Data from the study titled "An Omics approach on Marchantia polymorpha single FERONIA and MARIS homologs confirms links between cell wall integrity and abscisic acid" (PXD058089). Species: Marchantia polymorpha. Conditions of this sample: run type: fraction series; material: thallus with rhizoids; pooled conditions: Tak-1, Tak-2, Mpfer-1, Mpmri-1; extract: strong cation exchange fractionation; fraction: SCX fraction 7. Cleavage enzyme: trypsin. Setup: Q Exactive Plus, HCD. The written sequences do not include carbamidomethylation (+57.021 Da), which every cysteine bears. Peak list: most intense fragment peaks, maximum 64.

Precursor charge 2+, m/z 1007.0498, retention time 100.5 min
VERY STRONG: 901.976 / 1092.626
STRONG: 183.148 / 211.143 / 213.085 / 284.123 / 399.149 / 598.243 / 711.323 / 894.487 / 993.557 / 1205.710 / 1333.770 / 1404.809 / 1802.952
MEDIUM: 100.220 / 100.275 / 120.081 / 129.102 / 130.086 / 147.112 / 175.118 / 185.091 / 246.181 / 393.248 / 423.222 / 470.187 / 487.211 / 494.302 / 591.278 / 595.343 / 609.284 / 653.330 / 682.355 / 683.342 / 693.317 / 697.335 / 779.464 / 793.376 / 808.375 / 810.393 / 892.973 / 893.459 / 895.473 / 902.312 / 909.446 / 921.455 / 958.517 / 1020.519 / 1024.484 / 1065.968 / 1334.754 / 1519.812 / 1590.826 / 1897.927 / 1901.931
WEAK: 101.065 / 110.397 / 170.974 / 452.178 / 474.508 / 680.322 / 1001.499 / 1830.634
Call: PLPDADAQLVVDALTTFVK, 99%
Theoretical neutral mass: 2012.0830 Da; Precursor mass error: +1.0 ppm; Matched intensity: 77%; Cleavages seen: 14 of 18; Source protein: Uncharacterized protein (MARPO_0112s0050, A0A2R6WC40); Species: Marchantia polymorpha; Measured neutral mass: 2012.085 Da; Stretches of unproven order: P3-D4, A5-D6, A13-L14
Peak labels: 147.112 is y1, 246.181 is y2, 393.248 is y3, 595.343 is y5, 779.464 is y7, 894.487 is y8, 993.557 is y9, 1092.626 is y10, 1205.710 is y11, 1333.770 is y12, 1404.809 is y13, 1802.952 is y17, 901.976 is y17 2+, 958.517 is y18 2+, 211.143 is b2, 423.222 is b4, 609.284 is b6, 680.322 is b7, 808.375 is b8, 921.455 is b9, 129.102 is y1-H2O, 130.086 is y1-NH3, 892.973 is y17-H2O 2+, 893.459 is y17-NH3 2+, 591.278 is b6-H2O, 183.148 is a2, 185.091 is internal-PD-CO, 213.085 is internal-PD, 284.123 is internal-PDA, 399.149 is internal-PDAD, 470.187 is internal-PDADA, 598.243 is internal-PDADAQ, 120.081 is Imm-F